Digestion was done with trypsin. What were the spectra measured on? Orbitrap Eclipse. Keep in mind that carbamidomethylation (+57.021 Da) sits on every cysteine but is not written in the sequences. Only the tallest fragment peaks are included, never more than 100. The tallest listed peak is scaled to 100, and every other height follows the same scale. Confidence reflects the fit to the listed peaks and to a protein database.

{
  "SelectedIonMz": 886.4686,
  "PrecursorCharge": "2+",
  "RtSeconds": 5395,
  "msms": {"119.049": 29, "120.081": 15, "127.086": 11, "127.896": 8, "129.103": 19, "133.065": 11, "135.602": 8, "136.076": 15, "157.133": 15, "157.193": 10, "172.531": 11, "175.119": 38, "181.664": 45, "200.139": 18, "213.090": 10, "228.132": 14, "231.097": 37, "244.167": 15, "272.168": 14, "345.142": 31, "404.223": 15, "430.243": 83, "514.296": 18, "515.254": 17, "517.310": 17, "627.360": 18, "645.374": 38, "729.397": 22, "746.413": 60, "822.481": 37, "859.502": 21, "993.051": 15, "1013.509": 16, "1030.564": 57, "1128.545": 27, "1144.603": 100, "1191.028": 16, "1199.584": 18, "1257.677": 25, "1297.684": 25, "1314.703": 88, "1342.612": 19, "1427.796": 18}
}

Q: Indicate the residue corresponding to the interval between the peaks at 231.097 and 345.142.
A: Gap: 114.045 | Match: asparagine (N) | Residue mass: 114.043

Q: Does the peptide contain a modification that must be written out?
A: No.

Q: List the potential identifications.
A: TENLGLNGNLTGALSAAR
Confidence: confident, 99%
Other possibilities: none in contention

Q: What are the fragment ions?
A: 175.119 [y1], 200.139 [int(NL-CO)], 213.090 [b2-H2O], 228.132 [int(NL)], 231.097 [b2], 345.142 [b3], 404.223 [y4], 515.254 [b5], 517.310 [y5], 627.360 [y7-H2O], 645.374 [y7], 729.397 [y8-NH3], 746.413 [y8], 859.502 [y9], 1030.564 [y11], 1144.603 [y12], 1257.677 [y13], 1297.684 [y14-NH3], 1314.703 [y14], 1427.796 [y15]

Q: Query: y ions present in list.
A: y1, y4, y5, y7, y8, y9, y11, y12, y13, y14 and y15.